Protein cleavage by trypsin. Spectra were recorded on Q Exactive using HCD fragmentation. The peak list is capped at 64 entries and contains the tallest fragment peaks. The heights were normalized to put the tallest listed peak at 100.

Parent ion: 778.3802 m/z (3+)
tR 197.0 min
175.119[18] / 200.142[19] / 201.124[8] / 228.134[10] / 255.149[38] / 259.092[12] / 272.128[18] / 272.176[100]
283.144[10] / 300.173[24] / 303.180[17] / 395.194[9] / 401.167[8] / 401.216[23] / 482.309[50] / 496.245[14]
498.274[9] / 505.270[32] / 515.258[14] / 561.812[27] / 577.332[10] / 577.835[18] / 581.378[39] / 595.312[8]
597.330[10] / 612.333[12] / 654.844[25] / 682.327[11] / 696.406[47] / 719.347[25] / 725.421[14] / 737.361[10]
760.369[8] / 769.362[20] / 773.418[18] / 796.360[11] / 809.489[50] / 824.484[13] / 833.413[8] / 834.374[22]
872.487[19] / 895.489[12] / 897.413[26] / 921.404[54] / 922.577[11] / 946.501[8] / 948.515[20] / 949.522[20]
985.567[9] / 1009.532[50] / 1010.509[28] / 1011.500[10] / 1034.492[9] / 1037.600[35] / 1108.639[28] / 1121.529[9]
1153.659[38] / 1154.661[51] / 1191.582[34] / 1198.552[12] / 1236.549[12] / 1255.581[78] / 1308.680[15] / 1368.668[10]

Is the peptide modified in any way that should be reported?
None to report.

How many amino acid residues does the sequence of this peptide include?
Peptide length = 22 residues.

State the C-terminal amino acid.
Arginine (R).

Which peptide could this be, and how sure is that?
QVGDVILVDSADSLSDGFNPER
Confidence in the match: 0.98

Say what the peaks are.
175.119 (y1+), 200.142 (a2+), 228.134 (b2+), 401.216 (y3+), 515.258 (y4+), 595.312 (b6-NH3+), 612.333 (b6+), 719.347 (y6+), 725.421 (b7+), 824.484 (b8+), 834.374 (y7+), 921.404 (y8+), 1009.532 (b10-NH3+), 1034.492 (y9+), 1121.529 (y10+), 1236.549 (y11+)
Likely co-fragmented peptide: AAEEPALVELLDQR (2+, m/z 777.41): 303.180 (y2+), 401.167 (b4+), 773.418 (y6+), 872.487 (y7+), 985.567 (y8+), 1153.659 (y10+)